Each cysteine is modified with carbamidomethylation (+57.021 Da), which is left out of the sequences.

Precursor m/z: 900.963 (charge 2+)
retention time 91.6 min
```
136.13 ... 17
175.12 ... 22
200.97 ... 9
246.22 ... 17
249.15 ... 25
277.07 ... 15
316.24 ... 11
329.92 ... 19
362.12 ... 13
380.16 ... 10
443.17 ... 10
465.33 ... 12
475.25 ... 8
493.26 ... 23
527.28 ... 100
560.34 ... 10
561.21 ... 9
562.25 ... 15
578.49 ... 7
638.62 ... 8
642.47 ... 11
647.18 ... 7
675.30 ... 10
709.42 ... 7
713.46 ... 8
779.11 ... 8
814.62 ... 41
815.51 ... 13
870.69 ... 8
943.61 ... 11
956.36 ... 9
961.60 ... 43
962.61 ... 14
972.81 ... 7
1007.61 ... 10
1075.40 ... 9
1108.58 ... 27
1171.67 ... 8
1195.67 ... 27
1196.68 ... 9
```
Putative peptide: IYTDLSFFTADPAIAR, 99%
PTMs: none; Theoretical neutral mass: 1799.9094 Da; Matched intensity: 71%; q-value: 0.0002; Protein: Polyphosphate kinase (ppk, A0A1S1P539); Observed mass: 1799.911 Da
Peaks accounted for: 175.12 = y1, 246.22 = y2, 527.28 = y5, 642.47 = y6, 713.46 = y7, 814.62 = y8, 961.60 = y9, 1108.58 = y10, 1195.67 = y11, 277.07 = b2, 493.26 = b4, 943.61 = y9-18, 475.25 = b4-18, 675.30 = b6-18, 249.15 = a2, 465.33 = a4, 578.49 = a5, 136.13 = immonium Y, 815.51 = y8 13C, 962.61 = y9 13C, 1196.68 = y11 13C

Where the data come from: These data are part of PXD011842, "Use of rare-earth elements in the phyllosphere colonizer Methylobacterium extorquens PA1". Source organism: Methylorubrum extorquens PA1. Recorded for this sample: strain: PA1; material: bacterial cells. Proteins were digested with trypsin. The instrument was Orbitrap Fusion, and the fragmentation method was HCD. Fragment masses are of low resolution, good to about 0.5 m/z.